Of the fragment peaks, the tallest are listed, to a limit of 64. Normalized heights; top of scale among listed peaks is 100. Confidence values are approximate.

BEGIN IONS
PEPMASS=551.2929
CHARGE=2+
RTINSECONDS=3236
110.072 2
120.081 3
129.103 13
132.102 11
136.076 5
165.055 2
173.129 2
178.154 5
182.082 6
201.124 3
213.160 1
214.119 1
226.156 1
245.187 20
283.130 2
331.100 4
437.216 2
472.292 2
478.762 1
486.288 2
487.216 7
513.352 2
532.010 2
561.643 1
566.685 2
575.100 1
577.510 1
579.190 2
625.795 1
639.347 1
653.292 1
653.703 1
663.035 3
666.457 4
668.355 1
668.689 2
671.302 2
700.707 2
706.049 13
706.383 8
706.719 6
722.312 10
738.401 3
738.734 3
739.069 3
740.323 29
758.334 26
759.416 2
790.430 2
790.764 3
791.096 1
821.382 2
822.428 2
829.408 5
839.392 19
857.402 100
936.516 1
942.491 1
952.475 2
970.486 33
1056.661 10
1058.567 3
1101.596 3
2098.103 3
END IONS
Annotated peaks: y1 at 132.102; internal VL at 213.160; y2 at 245.187; b4 at 487.216; b6-H2O at 653.292; b6 at 671.302; b7-H2O at 740.323; b7 at 758.334; a8 at 829.408; b8-H2O at 839.392; b8 at 857.402; a9 at 942.491; b9-H2O at 952.475; b9 at 970.486
What it could be:
1. KENDPSSVLL (high)
Modifications: none
Molecular formula: C47H80N12O18
Theoretical neutral mass: 1100.5714 Da
Error: -0.1 ppm
Matched intensity: 61%
Protein: Ras-related protein Rab-34 (RAB34, Q9BZG1)
Order taken from the database: K1-D4, P5-S6

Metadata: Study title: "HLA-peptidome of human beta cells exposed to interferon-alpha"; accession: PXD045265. The material is from Homo sapiens. The sample: strain: ECN90 beta-cell line; material: pancreatic beta cells; treatment: interferon-alpha; fraction: odd HPLC fractions pool. The samples were not digested with a protease. Instrument of acquisition: Q Exactive HF.